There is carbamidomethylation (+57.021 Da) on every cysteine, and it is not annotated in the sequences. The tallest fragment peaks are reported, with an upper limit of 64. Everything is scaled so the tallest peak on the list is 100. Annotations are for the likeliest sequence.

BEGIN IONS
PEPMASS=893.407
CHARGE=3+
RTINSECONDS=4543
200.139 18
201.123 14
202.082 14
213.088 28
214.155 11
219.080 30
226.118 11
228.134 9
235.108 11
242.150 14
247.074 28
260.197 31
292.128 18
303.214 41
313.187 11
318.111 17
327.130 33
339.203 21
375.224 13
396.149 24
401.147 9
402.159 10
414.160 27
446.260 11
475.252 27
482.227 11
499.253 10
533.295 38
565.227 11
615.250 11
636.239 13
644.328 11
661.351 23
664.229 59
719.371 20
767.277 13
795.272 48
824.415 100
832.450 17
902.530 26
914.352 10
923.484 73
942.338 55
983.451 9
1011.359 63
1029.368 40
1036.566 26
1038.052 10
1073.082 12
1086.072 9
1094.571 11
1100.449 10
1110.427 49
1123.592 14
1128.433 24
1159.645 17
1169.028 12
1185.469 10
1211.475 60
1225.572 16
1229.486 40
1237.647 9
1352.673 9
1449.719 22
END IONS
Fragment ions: 201.123 -> VT internal, 202.082 -> NS internal, 213.088 -> PD internal, 235.108 -> FS internal, 260.197 -> y2, 292.128 -> YQ internal, 327.130 -> PDN internal, 375.224 -> y3, 402.159 -> QSAD internal, 414.160 -> PDNS internal, 446.260 -> y4, 533.295 -> y5, 615.250 -> b12++, 636.239 -> a7, 644.328 -> y6-NH3, 661.351 -> y6, 664.229 -> b7, 767.277 -> a8, 795.272 -> b8, 824.415 -> y7, 923.484 -> y8, 942.338 -> b9, 1011.359 -> b10-H2O, 1029.368 -> b10, 1036.566 -> y9, 1100.449 -> a11, 1110.427 -> b11-H2O, 1123.592 -> y10, 1128.433 -> b11, 1211.475 -> b12-H2O, 1229.486 -> b12, 1237.647 -> y11, 1352.673 -> y12, 1449.719 -> y13
Best candidate: [Gln->pyro-Glu]-QDGGGEHMFSVTPDNSLVYQSADLK
Match confidence: very strong, 99%
Backbone bonds with an ion: 17 of 24
Order not shown by the fragments: Q1-H7, L24-K25

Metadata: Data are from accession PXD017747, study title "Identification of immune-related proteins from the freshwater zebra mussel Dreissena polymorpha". Sampled organism(s): Dreissena polymorpha. Cleaved with trypsin. Instrument of acquisition: Q Exactive HF.